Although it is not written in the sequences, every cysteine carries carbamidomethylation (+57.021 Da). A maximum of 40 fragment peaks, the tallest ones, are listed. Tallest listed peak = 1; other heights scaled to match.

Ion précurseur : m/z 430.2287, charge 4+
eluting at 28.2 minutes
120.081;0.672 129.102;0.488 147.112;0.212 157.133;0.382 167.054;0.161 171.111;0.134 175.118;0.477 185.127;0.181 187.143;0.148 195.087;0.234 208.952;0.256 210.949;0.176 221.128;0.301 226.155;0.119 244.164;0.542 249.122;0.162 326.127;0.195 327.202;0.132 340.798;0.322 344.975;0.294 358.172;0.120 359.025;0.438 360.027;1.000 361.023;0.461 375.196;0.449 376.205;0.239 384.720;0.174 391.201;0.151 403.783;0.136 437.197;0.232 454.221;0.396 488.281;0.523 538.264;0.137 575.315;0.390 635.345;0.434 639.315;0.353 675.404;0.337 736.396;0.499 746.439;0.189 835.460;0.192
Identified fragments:
147.112: y(1) +K
244.164: y(2) +P
391.201: y(3) +M(+15.99)
538.264: y(4) +F
639.315: y(5) +T
376.205: b(7) 2+
129.102: y(1)-H2O
226.155: y(2)-H2O
327.202: y(3)-CH4SO
575.315: y(5)-CH4SO
120.081: imm F
Best match: SKHEVVAQTVTFM(+15.99)PK - 90%
Mods: oxidation on M13 | Share of listed intensity explained: 28% | Bond coverage: 6 of 14 | From protein: Single-stranded DNA-binding protein (ssb, A0A0K2G806) | Protein positions: 94-108 | Protein's organism: Nitrospira moscoviensis | Order taken from the database: S1-A7, Q8-V10

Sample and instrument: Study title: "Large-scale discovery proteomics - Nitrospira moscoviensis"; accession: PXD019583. Biological source: Nitrospira moscoviensis. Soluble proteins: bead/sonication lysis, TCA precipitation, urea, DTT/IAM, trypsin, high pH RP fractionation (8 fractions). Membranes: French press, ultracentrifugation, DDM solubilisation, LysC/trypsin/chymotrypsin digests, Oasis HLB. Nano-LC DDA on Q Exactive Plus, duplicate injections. Conditions of this sample: run type: fraction series; strain: M-1; genome: NZ_CP011801.1; material: cells; medium: NOB mineral salts medium with nitrite; setting: membrane bioreactor, steady state; extract: soluble protein fraction, high pH reversed-phase fractionated; fraction: high pH fraction 6. The digestion used trypsin.